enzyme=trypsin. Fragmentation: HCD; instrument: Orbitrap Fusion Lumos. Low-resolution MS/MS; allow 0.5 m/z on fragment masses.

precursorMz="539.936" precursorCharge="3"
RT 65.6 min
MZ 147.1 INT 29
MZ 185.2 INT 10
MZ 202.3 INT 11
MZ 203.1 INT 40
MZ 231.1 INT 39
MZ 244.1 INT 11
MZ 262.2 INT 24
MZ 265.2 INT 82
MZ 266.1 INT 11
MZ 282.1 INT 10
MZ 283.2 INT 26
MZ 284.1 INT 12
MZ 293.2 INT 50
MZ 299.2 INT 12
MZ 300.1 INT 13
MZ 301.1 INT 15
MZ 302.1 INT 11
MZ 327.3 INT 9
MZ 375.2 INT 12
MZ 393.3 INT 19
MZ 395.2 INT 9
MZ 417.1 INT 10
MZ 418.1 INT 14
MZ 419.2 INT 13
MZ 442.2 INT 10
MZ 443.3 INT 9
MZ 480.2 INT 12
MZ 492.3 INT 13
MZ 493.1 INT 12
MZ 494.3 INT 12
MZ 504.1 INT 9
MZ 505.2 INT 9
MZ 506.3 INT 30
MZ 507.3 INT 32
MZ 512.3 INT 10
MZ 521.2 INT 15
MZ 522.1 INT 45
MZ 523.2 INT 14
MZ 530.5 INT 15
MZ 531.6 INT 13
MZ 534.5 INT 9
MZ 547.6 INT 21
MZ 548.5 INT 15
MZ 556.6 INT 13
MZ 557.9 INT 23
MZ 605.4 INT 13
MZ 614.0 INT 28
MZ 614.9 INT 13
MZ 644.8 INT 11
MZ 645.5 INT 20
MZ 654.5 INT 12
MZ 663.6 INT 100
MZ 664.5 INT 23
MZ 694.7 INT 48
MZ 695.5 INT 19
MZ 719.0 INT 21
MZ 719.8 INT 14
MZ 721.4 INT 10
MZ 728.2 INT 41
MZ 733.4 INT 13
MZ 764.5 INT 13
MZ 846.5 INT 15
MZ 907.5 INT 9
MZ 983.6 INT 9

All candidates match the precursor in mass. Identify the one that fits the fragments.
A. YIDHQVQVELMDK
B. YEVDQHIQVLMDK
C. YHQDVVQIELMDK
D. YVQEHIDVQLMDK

B. Matches (b and y ions) = 10 for A, 16 for B, 10 for C and 10 for D.

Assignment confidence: very high
Peaks accounted for:
147.1: y1
244.1: y2-18
262.2: y2
265.2: a2
293.2: b2
393.3: y3
492.3: y8(2+)
506.3: y4
507.3: b4 or b8(2+)
556.6: y9(2+)
605.4: y5
614.0: y10(2+)
663.6: y11(2+)
728.2: y12(2+)
733.4: y6
846.5: y7
983.6: y8